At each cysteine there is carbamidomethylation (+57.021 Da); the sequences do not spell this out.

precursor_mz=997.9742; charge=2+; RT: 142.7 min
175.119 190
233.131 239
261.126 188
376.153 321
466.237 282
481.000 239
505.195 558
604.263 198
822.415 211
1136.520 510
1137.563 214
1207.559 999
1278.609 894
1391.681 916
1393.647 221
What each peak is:
- y1+, 175.119
- a2+, 233.131
- b2+, 261.126
- b3+, 376.153
- y3+, 466.237
- b4+, 505.195
- b5+, 604.263
- y6+, 822.415
- y9+, 1136.520
- y10+, 1207.559
- y11+, 1278.609
- y12+, 1391.681
Call: M(ox)LDEVLAANAEQVEQYR
How sure: 0.99
Modified residues: oxidation on M1
Calculated mass: 1993.9415 Da
Protein match: Aspartyl/glutamyl-tRNA(Asn/Gln) amidotransferase subunit B (gatB, Q9HVT7)
Location: 424-440
Taxon: Pseudomonas aeruginosa
Measured neutral mass: 1993.934 Da
Residues whose order the peaks leave open: M1-L2, N9-E11, Q12-E14, Q15-Y16

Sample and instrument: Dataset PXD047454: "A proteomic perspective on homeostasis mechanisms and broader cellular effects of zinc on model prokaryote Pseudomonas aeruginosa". Taxon: Pseudomonas aeruginosa PAO1. Recorded for this sample: material: cells; medium: M9 minimal medium; time: 16 h (mid-log phase). The proteins underwent trypsin digestion. Instrument used: Q Exactive.